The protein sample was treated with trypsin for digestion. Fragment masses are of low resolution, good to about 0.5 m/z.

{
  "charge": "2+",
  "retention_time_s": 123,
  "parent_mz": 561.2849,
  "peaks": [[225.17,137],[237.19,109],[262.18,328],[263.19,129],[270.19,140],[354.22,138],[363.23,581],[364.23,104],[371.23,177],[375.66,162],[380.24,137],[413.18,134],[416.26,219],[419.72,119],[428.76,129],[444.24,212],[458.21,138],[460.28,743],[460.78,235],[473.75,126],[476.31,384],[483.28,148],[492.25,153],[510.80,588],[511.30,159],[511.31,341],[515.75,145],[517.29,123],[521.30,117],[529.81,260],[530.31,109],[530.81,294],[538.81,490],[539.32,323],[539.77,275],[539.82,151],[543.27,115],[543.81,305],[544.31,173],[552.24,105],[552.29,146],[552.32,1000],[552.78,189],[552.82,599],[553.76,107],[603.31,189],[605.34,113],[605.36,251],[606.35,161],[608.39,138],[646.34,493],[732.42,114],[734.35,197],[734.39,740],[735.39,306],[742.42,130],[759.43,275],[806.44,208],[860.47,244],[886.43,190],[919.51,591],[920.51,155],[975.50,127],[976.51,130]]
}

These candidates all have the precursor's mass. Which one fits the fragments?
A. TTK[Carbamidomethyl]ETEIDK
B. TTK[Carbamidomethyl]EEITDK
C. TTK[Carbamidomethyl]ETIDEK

TTK[Carbamidomethyl]EEITDK (B). The matched b and y ions number 10 for A, 14 for B and 7 for C.

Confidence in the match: 90%
Fragment annotation: parent-H2O 2+ 552.32, y7 2+ 460.28, y6 734.39, y7 919.51, y8 2+ 510.80, y3 363.23, b5 646.34, y4 476.31, y2 262.18, y6 13C 735.39, b6 759.43, y5 605.36, b7 860.47, b3-NH3 371.23, y7 13C 920.51, b6-NH3 742.42, b8 975.50, b4 517.29, y3 13C 364.23